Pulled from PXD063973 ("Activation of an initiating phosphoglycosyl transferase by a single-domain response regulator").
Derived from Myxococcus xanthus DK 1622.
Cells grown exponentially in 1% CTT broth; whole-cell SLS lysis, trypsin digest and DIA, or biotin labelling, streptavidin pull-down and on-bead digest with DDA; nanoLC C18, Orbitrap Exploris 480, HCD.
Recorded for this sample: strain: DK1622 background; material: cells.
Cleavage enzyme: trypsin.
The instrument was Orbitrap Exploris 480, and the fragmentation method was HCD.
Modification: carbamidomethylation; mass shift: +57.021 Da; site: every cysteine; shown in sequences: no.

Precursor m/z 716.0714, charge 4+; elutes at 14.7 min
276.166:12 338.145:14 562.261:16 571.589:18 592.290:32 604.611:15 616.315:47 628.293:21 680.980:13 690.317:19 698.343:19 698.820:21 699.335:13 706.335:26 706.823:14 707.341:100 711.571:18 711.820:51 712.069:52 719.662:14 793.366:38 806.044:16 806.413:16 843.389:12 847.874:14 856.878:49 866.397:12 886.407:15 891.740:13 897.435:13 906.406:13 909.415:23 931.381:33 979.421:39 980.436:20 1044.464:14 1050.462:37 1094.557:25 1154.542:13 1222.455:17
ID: STEEHFEALSNDKSHVAGESNGCVTR
Match probability: 90%
Mods: only the fixed ones
Theoretical neutral mass: 2860.2682 Da
Mass error: -4.1 ppm
Cleavages seen: 10 of 25
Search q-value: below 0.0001
From protein: Uncharacterized protein (MXAN_7134, Q1CWH6)
Residues whose order the peaks leave open: S1-T2, E3-A8, S10-H15, G18-E19, G22-V24, T25-R26
Explained peaks: 276.166 [y2]; 592.290 [y5]; 706.335 [y6]; 793.366 [y7]; 979.421 [y9]; 1050.462 [y10]; 909.415 [y17^2]; 891.740 [y24^3]; 931.381 [b8]; 1044.464 [b9]; 856.878 [b15^2]; 571.589 [b15^3]; 906.406 [b16^2]; 604.611 [b16^3]; 628.293 [b17^3]; 690.317 [b19^3]; 847.874 [b15-H2O^2]; 711.571 [prec-H2O^4]; 711.820 [prec-NH3^4]; 712.069 [prec-NH3^4 13C]